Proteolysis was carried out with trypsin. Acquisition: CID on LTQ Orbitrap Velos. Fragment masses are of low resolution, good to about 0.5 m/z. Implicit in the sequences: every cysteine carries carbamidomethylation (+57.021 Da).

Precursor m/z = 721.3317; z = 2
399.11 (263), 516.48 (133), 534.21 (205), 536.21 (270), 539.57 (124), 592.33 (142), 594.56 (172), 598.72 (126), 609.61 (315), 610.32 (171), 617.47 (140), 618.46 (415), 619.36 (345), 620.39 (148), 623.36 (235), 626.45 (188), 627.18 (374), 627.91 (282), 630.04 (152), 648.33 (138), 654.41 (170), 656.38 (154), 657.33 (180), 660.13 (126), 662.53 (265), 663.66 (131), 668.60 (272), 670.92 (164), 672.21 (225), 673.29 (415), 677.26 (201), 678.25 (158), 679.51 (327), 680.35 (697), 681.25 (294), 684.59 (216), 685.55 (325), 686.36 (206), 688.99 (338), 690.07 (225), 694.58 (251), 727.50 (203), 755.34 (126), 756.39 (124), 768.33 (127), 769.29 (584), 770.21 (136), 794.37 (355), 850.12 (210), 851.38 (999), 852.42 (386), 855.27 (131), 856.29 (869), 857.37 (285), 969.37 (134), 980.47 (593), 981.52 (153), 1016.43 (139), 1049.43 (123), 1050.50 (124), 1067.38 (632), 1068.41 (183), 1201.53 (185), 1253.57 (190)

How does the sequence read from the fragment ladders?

The 2+ precursor at m/z 721.3317 corresponds to a neutral mass of 1440.649 Da.

y-ion ladder, read starting at the C-terminus, from H2O plus a proton (19.018):
y 399.11: +380.09 = a gap, left open
y 536.21: +137.10 = H
y 623.36: +87.15 = S
y 680.35: +56.99 = G
y 794.37: +114.02 = N
y 851.38: +57.01 = G
y 980.47: +129.09 = E
y 1067.38: +86.91 = S
y 1253.57: +186.19 = W
Final y -> MH+: 188.09 = a mass that would fit G + M, or S + T

These steps get as far as {188.09}WSEGNGSH{380.09}, leaving the gaps open.

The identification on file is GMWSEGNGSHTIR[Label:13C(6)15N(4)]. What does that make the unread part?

188.09 Da is GM, whose residues add up to 188.062.
380.09 Da is TIR[Label:13C(6)15N(4)], whose residues add up to 380.241.
Peptide mass: 1440.644 Da (calculated).

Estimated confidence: very strong, 99%
Peak assignments: 399.11: y3; 536.21: y4; 623.36: y5; 680.35: y6; 794.37: y7; 851.38: y8; 980.47: y9; 1067.38: y10; 534.21: y10²⁺; 1253.57: y11; 627.18: y11²⁺; 648.33: b6; 1049.43: y10-H2O; 681.25: y6 isotope; 852.42: y8 isotope; 981.52: y9 isotope; 1068.41: y10 isotope